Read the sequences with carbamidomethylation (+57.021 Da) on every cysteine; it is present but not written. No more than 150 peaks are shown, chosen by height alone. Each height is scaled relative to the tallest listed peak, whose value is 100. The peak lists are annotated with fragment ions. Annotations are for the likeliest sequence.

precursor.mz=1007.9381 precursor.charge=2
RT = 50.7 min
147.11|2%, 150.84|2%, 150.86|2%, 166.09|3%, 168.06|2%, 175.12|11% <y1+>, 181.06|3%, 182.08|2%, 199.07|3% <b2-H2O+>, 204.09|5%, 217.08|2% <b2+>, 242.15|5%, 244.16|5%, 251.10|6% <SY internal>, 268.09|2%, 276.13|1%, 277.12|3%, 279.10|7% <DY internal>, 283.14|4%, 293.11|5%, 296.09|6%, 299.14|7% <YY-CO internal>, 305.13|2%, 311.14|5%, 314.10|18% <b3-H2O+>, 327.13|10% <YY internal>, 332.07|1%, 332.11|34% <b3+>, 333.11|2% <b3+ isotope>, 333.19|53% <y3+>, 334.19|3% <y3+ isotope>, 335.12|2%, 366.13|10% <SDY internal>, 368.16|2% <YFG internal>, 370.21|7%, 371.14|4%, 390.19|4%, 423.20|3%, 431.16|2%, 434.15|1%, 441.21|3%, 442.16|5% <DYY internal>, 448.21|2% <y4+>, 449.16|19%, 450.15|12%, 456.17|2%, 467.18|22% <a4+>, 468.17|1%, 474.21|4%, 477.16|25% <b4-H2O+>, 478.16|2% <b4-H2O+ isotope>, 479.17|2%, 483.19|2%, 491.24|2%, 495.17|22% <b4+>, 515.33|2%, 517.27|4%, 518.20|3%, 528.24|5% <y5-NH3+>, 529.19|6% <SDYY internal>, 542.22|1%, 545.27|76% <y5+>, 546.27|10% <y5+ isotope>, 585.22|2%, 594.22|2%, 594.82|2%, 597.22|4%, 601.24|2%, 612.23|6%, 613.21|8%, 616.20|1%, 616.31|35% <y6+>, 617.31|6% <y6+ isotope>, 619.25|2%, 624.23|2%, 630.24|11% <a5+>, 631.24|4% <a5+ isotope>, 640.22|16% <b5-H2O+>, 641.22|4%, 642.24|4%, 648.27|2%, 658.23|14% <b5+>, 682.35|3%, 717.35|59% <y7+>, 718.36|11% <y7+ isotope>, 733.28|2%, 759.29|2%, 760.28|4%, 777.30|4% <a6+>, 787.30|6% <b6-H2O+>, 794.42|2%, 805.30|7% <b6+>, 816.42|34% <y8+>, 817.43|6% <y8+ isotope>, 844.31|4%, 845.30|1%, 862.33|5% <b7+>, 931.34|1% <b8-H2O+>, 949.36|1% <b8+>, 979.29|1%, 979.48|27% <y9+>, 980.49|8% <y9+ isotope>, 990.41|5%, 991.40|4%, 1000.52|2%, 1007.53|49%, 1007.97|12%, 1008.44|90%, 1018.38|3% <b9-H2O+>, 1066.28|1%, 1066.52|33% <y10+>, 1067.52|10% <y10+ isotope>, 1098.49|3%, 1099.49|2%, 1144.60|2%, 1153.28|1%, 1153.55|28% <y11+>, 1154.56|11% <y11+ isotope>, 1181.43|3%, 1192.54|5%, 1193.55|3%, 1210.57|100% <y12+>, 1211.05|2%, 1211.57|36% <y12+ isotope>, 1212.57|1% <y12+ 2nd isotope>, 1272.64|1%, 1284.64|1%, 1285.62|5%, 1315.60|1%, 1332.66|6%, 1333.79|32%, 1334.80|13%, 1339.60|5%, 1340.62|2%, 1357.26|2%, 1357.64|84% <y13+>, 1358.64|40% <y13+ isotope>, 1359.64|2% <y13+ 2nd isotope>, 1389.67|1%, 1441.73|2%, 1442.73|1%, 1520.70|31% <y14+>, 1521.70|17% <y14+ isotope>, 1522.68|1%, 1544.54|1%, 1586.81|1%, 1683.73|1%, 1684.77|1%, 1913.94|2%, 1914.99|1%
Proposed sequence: ESDYYFGSSYVTAPN[+0.9840]GTR
Estimated confidence: 0.99
Modifications: deamidation on N15
Calculated mass: 2013.8592 Da
Mass error: +1.2 ppm
Bond coverage: 15 of 17
Taxon: Psylliodes chrysocephalus
Precursor neutral mass: 2013.862 Da

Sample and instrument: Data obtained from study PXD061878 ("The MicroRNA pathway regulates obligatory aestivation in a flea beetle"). Species sampled: Psylliodes chrysocephalus. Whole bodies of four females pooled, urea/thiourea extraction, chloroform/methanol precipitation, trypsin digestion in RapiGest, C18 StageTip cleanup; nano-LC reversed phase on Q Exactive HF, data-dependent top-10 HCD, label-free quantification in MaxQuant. Sample details: material: whole body, adult females (pool of 4). Enzyme used for proteolysis: trypsin. Fragmentation: HCD.